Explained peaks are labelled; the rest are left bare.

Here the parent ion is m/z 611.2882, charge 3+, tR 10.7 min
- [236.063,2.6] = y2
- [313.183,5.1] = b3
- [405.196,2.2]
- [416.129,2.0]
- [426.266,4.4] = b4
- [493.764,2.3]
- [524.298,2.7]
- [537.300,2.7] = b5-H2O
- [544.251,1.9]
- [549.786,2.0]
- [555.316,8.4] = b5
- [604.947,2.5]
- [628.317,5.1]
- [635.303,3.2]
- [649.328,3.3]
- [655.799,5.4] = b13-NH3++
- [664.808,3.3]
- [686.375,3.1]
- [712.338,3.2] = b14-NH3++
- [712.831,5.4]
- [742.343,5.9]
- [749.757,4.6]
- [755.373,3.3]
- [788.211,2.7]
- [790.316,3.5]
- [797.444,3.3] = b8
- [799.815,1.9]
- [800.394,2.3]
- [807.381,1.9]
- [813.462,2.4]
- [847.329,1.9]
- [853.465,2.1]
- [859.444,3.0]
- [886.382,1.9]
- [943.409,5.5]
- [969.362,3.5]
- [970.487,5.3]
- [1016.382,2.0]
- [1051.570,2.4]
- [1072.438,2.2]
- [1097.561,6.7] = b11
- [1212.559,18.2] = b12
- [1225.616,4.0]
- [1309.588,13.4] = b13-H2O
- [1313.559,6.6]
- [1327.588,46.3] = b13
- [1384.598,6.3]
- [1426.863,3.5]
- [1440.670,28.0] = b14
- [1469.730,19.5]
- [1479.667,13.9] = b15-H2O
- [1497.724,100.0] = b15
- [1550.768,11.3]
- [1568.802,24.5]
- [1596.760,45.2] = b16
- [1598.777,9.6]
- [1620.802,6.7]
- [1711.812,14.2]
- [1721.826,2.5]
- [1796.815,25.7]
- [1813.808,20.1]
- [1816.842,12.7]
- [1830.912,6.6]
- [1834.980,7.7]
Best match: SPKLEGGKGDQDDLGVNC [firm, 99%]
Mods: none; Molecular formula: C74H122N22O30S; Bond coverage: 10 of 17; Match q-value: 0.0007; Organism: Mus musculus; Observed mass: 1830.843 Da; Order not fixed by the main ion series: S1-K3, G6-K8, G9-Q11, N17-C18

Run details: Species: Mus musculus. The peptides were measured without protease digestion. Run on timsTOF Pro.